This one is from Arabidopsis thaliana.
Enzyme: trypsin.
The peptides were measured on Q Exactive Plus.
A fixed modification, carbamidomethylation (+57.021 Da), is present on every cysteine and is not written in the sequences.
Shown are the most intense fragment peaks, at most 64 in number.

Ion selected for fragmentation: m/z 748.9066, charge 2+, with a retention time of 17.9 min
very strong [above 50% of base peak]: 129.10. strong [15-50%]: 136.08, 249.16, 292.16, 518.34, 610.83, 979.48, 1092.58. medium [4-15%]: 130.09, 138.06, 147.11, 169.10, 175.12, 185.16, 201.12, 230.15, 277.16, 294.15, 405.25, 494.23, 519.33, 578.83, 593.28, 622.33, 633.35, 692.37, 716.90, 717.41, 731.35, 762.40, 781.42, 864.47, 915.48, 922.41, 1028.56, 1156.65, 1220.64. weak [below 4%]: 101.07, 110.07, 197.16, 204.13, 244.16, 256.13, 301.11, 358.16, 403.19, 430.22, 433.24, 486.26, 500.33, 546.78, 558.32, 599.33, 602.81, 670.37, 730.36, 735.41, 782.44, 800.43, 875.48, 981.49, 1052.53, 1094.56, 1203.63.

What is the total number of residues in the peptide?
Length: 12 residues.

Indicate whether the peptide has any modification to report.
Yes. Mods: oxidation on M11.

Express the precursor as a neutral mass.
(m/z − 1.00728) × 2 = 1495.799 Da.

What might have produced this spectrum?
IYKIDEIKAEM[Oxidation]K
Probability: 99%

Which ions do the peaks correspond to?
y1-H2O 129.10 | y1-NH3 130.09 | Y immonium 136.08 | y1 147.11 | y2-CH4SO 230.15 | a2 249.16 | b2 277.16 | int. YK 292.16 | y2 294.15 | int. IDE 358.16 | b3 405.25 | int. KIDE 486.26 | y4 494.23 | b4-H2O 500.33 | b4 518.34 | y9^2 546.78 | y5-CH4SO 558.32 | y10-CH4SO^2 578.83 | y10^2 610.83 | y5 622.33 | b5 633.35 | y11^2 692.37 | precursor-CH4SO^2 716.90 | y6 735.41 | b6 762.40 | b7 875.48 | y8-CH4SO 915.48 | y8 979.48 | y9-CH4SO 1028.56 | y9 1092.58 | y10-CH4SO 1156.65 | y10-NH3 1203.63 | y10 1220.64